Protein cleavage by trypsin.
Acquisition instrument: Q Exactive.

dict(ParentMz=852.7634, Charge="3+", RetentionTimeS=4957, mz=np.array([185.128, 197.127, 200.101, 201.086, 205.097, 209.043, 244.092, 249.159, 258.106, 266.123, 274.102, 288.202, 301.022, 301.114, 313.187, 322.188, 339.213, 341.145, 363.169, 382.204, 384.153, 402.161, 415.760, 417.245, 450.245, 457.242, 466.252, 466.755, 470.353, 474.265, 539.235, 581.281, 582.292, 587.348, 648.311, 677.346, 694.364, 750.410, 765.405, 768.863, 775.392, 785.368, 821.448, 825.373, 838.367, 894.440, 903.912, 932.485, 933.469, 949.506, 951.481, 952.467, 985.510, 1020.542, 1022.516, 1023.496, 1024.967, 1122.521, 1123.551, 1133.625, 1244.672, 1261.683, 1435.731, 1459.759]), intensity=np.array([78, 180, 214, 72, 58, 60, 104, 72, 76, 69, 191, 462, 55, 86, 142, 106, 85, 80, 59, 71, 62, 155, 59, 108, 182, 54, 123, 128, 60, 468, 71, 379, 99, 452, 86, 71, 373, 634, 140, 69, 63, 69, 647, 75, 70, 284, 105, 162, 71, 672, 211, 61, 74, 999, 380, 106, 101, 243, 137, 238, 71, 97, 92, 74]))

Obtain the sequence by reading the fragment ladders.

The 3+ precursor ion, m/z 852.7634, has neutral mass 2555.268 Da.

y series, C-terminal end first, starting from the mass of water plus a proton (19.018):
y2 288.202: +269.184 = possibly L/I + R (order not shown)
y3 417.245: +129.043 = E
y4 474.265: +57.020 = G
y5 587.348: +113.083 = L/I
y6 750.410: +163.062 = Y
y7 821.448: +71.038 = A
y8 949.506: +128.058 = Q
y9 1020.542: +71.036 = A
y10 1133.625: +113.083 = L/I
y11 1261.683: +128.058 = Q
Last y ion to whole peptide (MH+): 1294.59 = unidentified residues

Take a proton (1.007) as the start and read the b series from the N-terminus:
b2 185.128: +184.121 = possibly A + L/I (order not shown)
b3 322.188: +137.060 = H
b4 450.245: +128.057 = Q
b5 581.281: +131.036 = M
b6 694.364: +113.083 = L/I
b7 765.405: +71.041 = A
b8 894.440: +129.035 = E
b? 1123.551: +229.111 = possibly Q + T (order not shown)

The complement of y 1261.683 lies 172.05 from b 1123.551: possibly D + G (order not shown)

Together the steps give <184.121>HQMLAE<229.111><172.05>QLAQAYLGE<269.184>, with each open stretch written as its mass. Read L as L or I.

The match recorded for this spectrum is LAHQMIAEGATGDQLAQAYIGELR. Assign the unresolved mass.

Gap 184.121 -> LA (184.121)
Gap 229.111 -> GAT (229.106)
Gap 172.05 -> GD (172.048)
Gap 269.184 -> LR (269.185)
Whole peptide: calculated 2555.280 Da, measured 2555.268.

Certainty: very high
Labelled peaks: y2+ at 288.202, y3+ at 417.245, y4+ at 474.265, y5+ at 587.348, y6+ at 750.410, y7+ at 821.448, y8+ at 949.506, y9+ at 1020.542, y10+ at 1133.625, y11+ at 1261.683, b2+ at 185.128, b3+ at 322.188, b4+ at 450.245, b5+ at 581.281, b6+ at 694.364, b7+ at 765.405, b8+ at 894.440, b11+ at 1123.551, y4-NH3+ at 457.242, y8-NH3+ at 932.485, y8-H2O++ at 466.252, b6-NH3+ at 677.346, AQ internal at 200.101, AE internal at 201.086, DQ internal at 244.092, AEG internal at 258.106, HQ internal at 266.123, TGD internal at 274.102, GDQ internal at 301.114, QLA internal at 313.187, TGDQ internal at 402.161, y8-H2O++ 13C at 466.755